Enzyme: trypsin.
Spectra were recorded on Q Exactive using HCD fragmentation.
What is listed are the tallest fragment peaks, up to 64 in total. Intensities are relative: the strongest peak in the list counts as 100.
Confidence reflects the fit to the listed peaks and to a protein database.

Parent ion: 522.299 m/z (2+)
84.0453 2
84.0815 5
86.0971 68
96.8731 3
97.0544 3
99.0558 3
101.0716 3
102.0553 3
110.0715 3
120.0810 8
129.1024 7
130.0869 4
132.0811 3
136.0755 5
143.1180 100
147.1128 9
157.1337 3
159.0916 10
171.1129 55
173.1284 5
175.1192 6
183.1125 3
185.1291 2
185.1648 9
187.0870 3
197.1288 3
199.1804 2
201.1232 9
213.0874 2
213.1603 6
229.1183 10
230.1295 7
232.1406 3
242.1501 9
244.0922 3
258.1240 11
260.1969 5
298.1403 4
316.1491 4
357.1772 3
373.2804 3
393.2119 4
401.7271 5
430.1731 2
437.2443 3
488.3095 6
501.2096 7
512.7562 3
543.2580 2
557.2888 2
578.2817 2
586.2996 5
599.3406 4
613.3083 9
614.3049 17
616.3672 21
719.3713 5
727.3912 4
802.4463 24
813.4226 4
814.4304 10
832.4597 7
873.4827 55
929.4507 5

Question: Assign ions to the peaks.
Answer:
147.1128	y1 +K
260.1969	y2 +I
373.2804	y3 +I
488.3095	y4 +D
616.3672	y5 +Q
802.4463	y6 +W
401.7271	y6^2+
873.4827	y7 +A
437.2443	y7^2+
171.1129	b2 +AV
242.1501	b3 +A
129.1024	y1-H2O
130.0869	y1-NH3
599.3406	y5-NH3
393.2119	y6-NH3^2+
143.1180	a2
201.1232	int. DI-CO
229.1183	int. DI
230.1295	int. AW-CO
244.0922	int. QD
258.1240	int. AW
357.1772	int. QDI
430.1731	int. WQD
501.2096	int. AWQD
543.2580	int. WQDI
84.0453	imm. Q-NH3
84.0815	imm. K-NH3
86.0971	imm. L/I
101.0716	imm. Q
159.0916	imm. W

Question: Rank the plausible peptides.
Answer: {"AVAWQDIIK": "99%"}

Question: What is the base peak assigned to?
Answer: Identity of m/z 143.1180: a2 - the first 2 residues (AV), charge 1+, minus CO.

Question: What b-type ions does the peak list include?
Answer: b2 and b3.

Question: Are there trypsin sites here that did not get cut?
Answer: It has none.

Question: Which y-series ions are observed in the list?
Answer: y1, y2, y3, y4, y5, y6 and y7.